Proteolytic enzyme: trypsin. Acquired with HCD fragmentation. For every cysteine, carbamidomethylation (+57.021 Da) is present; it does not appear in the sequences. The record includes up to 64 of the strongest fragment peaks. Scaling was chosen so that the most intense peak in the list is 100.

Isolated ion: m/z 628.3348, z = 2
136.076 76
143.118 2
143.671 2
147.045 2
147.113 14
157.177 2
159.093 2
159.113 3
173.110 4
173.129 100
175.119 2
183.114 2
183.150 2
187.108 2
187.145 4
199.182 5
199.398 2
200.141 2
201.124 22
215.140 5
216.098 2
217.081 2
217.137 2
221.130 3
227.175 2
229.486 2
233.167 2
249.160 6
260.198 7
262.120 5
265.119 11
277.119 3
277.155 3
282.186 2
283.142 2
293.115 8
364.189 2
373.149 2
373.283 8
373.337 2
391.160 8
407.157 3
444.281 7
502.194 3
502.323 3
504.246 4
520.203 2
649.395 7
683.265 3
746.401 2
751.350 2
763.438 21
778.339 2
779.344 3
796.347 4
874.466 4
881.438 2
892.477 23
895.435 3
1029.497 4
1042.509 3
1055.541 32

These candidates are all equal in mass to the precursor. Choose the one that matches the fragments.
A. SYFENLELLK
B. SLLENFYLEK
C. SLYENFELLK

Answer: C

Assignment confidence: firm, 99%
Fragment annotation:
- immonium Y, 136.076
- y1, 147.113
- a2, 173.129
- b2-H2O, 183.114
- LL-CO internal, 199.182
- b2, 201.124
- LL internal, 227.175
- LY-CO internal, 249.160
- y2, 260.198
- NF internal, 262.120
- YE-CO internal, 265.119
- FE internal, 277.119
- LY internal, 277.155
- YE internal, 293.115
- b3, 364.189
- ENF-H2O internal, 373.149
- y3, 373.283
- ENF internal, 391.160
- YEN internal, 407.157
- y4, 502.323
- NFEL internal, 504.246
- ENFE internal, 520.203
- y5, 649.395
- y6-NH3, 746.401
- y6, 763.438
- y7-H2O, 874.466
- y7, 892.477
- y8, 1055.541